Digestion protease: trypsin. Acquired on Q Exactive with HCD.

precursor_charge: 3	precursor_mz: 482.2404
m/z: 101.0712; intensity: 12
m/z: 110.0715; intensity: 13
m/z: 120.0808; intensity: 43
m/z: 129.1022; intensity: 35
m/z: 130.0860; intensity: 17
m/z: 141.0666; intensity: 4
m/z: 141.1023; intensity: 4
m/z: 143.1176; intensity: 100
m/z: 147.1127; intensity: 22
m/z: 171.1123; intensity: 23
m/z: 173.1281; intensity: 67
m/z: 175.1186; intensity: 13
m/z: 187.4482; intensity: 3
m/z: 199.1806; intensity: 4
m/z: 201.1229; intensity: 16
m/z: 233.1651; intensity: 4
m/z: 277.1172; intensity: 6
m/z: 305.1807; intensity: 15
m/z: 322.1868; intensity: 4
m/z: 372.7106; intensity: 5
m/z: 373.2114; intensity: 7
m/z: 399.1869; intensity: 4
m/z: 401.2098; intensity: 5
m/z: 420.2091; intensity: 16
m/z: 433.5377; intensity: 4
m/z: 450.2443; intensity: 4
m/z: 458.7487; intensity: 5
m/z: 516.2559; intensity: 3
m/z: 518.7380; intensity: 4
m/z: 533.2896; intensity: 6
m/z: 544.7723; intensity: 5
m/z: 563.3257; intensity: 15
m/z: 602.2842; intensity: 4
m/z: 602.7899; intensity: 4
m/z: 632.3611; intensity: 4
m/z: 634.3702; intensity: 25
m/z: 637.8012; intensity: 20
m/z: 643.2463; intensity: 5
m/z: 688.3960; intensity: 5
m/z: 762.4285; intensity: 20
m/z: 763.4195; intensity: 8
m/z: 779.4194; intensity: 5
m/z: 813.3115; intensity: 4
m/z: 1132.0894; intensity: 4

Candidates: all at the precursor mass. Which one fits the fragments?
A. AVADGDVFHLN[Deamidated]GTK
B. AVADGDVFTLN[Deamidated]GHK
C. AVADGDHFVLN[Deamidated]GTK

C: AVADGDHFVLN[Deamidated]GTK. For the b and y ions, the match counts are 10 for A, 7 for B and 12 for C.

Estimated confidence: high, 99%
Matched peaks:
143.1176: a2
120.0808: imm(F)
129.1022: y1-H2O
171.1123: b2
147.1127: y1
637.8012: y12++
130.0860: y1-NH3
420.2091: y4
305.1807: y3
110.0715: imm(H)
533.2896: y5
544.7723: y10++
458.7487: y8++
779.4194: y7
632.3611: y6
602.7899: y11++ isotope
602.2842: y11++
516.2559: y9++